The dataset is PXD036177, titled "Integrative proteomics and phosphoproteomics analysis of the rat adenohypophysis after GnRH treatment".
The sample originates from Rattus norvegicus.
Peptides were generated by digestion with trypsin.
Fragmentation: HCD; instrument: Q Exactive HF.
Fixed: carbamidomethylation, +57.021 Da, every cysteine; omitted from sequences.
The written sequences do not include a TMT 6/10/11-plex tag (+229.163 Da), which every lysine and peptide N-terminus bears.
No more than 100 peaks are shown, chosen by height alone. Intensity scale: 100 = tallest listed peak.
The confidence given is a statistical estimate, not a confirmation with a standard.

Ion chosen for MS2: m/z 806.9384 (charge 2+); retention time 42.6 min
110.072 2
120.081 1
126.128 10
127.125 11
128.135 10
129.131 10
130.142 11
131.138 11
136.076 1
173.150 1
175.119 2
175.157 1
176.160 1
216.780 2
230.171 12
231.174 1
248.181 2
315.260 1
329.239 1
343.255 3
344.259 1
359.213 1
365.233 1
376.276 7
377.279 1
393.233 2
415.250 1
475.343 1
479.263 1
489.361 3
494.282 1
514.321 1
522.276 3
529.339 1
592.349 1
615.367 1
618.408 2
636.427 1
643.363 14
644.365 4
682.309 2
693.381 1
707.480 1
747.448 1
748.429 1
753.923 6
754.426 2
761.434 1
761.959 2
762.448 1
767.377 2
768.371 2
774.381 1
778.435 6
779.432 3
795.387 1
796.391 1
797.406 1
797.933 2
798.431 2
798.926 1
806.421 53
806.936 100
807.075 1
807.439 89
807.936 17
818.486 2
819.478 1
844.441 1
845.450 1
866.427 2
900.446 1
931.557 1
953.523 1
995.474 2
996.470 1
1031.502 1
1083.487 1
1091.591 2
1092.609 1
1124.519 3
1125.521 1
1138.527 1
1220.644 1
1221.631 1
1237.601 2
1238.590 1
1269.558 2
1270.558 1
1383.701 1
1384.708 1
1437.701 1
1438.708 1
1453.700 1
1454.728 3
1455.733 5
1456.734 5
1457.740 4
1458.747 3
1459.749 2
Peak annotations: reporter ion 126.128; reporter ion 127.125; reporter ion 128.135; reporter ion 129.131; reporter ion 130.142; reporter ion 131.138; Imm-Y 136.076; cleaved tag 230.171; cleaved tag isotope 231.174; a1 365.233; y1 376.276; y1 isotope 377.279; b1 393.233; y2 489.361; a2 494.282; b2 522.276; y3 618.408; b3 682.309; y4 747.448; b4 795.387; b4 isotope 796.391; parent-H2O++ 797.933; parent-H2O++ isotope 798.431; parent-H2O++ 2nd isotope 798.926; parent++ 806.936; parent++ isotope 807.439; parent++ 2nd isotope 807.936; y5 818.486; b5 866.427; y6 931.557; b6 995.474; b6 isotope 996.470; y7 1091.591; b7 1124.519; b7 isotope 1125.521; y8 1220.644; b8 1237.601
Top candidate: YECLAEEIK
Estimated probability: 99%
Molecular formula: C66[13C]8H119N13[15N]2O22S; Calculated monoisotopic mass: 1611.8584 Da; Error: +2.4 ppm; Intensity explained: 66%; Protein match: DnaJ heat shock protein family (Hsp40) member C13 (Dnajc13, A0A8I6AFJ7); Residues: 826-834; Neutral mass: 1611.862 Da; Stretches of unproven order: none